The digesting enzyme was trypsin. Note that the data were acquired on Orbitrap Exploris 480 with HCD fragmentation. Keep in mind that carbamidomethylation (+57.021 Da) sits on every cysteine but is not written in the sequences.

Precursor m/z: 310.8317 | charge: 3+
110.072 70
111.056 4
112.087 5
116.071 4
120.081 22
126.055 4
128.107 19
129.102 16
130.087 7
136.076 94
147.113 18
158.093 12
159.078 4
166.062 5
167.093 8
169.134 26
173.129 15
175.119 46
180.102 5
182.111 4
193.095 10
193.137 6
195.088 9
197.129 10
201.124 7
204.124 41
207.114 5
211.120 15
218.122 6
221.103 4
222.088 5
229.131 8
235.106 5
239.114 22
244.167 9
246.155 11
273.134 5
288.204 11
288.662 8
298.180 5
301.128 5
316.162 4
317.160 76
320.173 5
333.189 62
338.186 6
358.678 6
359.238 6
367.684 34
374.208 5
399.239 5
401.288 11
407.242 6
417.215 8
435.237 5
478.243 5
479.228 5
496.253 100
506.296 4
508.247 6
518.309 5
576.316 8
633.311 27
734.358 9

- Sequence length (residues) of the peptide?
  8 residues.

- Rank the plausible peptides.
  PVTHYSAR
Confidence in the match: confident, 99%

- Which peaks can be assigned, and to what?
  110.07 [H immonium]; 112.09 [R-17 immonium]; 136.08 [Y immonium]; 158.09 [y1-17]; 159.08 [internal-SA]; 169.13 [a2]; 173.13 [internal-VT-28]; 175.12 [y1]; 197.13 [b2]; 201.12 [internal-VT]; 211.12 [internal-TH-28]; 218.12 [b4(2+)]; 221.10 [internal-TH-18]; 229.13 [y2-17]; 239.11 [internal-TH]; 246.16 [y2]; 273.13 [internal-HY-28]; 298.18 [b3]; 301.13 [internal-HY]; 316.16 [y3-17]; 317.16 [y5(2+)]; 320.17 [internal-VTH-18]; 333.19 [y3]; 338.19 [internal-VTH]; 358.68 [y6-18(2+)]; 367.68 [y6(2+)]; 407.24 [a4]; 417.22 [y7(2+)]; 435.24 [b4]; 478.24 [y4-18]; 479.23 [y4-17]; 496.25 [y4]; 633.31 [y5]; 734.36 [y6]

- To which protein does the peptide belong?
  Hemolin (A0A8R2R804), residues 3437 to 3444 (other genes whose proteins hold it: 9).

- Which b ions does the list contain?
  b2, b3 and b4.

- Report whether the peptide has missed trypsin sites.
  The peptide contains none.